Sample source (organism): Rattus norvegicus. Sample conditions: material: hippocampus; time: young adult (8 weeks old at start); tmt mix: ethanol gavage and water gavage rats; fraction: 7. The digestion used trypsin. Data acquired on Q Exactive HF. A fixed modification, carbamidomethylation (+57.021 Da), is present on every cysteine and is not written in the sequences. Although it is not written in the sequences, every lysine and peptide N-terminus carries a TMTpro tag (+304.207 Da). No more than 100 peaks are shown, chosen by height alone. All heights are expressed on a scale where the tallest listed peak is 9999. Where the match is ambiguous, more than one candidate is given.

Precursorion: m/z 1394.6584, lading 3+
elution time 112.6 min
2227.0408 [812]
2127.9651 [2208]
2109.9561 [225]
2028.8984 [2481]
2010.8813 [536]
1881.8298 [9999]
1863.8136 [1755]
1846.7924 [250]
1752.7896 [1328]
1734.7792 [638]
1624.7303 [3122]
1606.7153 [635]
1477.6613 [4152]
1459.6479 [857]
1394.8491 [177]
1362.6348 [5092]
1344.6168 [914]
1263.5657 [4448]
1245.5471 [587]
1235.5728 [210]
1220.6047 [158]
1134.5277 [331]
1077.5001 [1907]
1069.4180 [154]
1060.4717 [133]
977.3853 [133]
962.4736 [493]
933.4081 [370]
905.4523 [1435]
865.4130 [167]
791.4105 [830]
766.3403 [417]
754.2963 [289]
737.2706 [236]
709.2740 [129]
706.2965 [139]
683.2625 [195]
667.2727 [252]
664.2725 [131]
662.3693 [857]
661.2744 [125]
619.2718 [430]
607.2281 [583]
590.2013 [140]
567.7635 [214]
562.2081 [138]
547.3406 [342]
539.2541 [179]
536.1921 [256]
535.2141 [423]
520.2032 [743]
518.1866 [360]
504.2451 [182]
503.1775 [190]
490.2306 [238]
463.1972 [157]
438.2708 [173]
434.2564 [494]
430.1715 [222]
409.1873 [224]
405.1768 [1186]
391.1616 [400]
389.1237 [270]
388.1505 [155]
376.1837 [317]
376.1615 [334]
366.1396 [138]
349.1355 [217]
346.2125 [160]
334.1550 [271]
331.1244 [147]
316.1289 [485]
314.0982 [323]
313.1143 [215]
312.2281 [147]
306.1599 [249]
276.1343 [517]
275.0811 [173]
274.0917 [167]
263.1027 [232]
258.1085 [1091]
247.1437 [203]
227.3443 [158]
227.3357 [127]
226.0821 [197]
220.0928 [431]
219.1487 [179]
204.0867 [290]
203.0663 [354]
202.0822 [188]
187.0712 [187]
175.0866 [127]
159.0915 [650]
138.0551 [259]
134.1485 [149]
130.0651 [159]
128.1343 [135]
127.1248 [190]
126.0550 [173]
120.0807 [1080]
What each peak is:
220.0928 y2 +NS
349.1355 y3 +E
535.2141 y4 +W
434.2564 b1 +E
547.3406 b2 +L
662.3693 b3 +D
791.4105 b4 +E
905.4523 b5 +N
962.4736 b6 +G
1077.5001 b7 +D
1134.5277 b8 +G
1263.5657 b9 +E
1362.6348 b10 +V
1477.6613 b11 +D
1624.7303 b12 +F
1752.7896 b13 +Q
1881.8298 b14 +E
2028.8984 b15 +F
2127.9651 b16 +V
2227.0408 b17 +V
202.0822 y2-H2O
203.0663 y2-NH3
331.1244 y3-H2O
518.1866 y4-NH3
664.2725 y5-H2O
1060.4717 b7-NH3
1245.5471 b9-H2O
1344.6168 b10-H2O
1459.6479 b11-H2O
1606.7153 b12-H2O
1734.7792 b13-H2O
1863.8136 b14-H2O
2010.8813 b15-H2O
2109.9561 b16-H2O
1235.5728 a9
187.0712 int(GE)
219.1487 int(FV-CO)
247.1437 int(FV)
258.1085 int(QE)
263.1027 int(DF)
275.0811 int(CN)
276.1343 int(FQ)
306.1599 int(FW-CO)
312.2281 int(VVL)
316.1289 int(WE)
334.1550 int(FW)
346.2125 int(FVV)
376.1615 int(NNF)
376.1837 int(EFV)
389.1237 int(CNN)
391.1616 int(DFQ)
405.1768 int(FQE)
409.1873 int(NFF)
430.1715 int(WEN)
463.1972 int(FWE)
490.2306 int(VDFQ)
504.2451 int(QEFV)
520.2032 int(DFQE)
536.1921 int(CNNF)
120.0807 imm F
159.0915 imm W
127.1248 reporter ion
128.1343 reporter ion
134.1485 reporter ion
Assignment: ELDENGDGEVDFQEFVVLVAALTVACNNFFWENS
Posterior probability: 99%
Could also be: none found
Mods: only the fixed ones
Formula: C181[13C]7H274N42[15N]2O62S
Explained intensity: 89%
Bonds covered: 20 of 33
Protein's organism: Rattus norvegicus
Measured neutral mass: 4180.953 Da